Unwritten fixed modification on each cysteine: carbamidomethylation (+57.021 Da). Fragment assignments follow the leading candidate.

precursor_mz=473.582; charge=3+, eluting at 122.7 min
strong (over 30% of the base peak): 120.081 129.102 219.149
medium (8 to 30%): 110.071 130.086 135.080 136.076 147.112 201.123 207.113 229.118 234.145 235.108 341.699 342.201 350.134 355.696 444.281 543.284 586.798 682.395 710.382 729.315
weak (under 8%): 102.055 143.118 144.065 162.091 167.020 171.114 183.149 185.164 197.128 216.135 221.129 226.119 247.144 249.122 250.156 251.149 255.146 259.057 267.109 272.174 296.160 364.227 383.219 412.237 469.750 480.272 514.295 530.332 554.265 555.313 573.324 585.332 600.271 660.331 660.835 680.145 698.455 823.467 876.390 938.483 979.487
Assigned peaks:
102.055 imm E
110.071 imm H
120.081 imm F
129.102 y1-H2O
130.086 y1-NH3
147.112 y1
201.123 int(LS)
207.113 int(FS-CO)
216.135 y2-H2O
219.149 a2
229.118 int(DL)
234.145 y2
235.108 int(FS)
247.144 b2
251.149 int(LH)
267.109 int(HE)
350.134 int(SFD)
355.696 y6++
412.237 y7++
444.281 y4
469.750 y8++
543.284 y9++
555.313 y5-H2O
573.324 y5
586.798 y10++
660.331 y11++
660.835 y11++ iso1
710.382 y6
823.467 y7
Candidate: VFSFDLHEPLSK
Assignment confidence: 0.99
Mods: none; Calculated monoisotopic mass: 1417.7242 Da; From protein: Endosomal/lysosomal proton channel TMEM175 (TMEM175, Q9BSA9); Protein positions: 247-258; Taxon: Homo sapiens; Measured neutral mass: 1417.724 Da; Residues the ladder does not order: P9-L10

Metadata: Species of origin: Homo sapiens. Conditions of this sample: method: Q Exactive, LC-MS/MS. Fragmentation by HCD.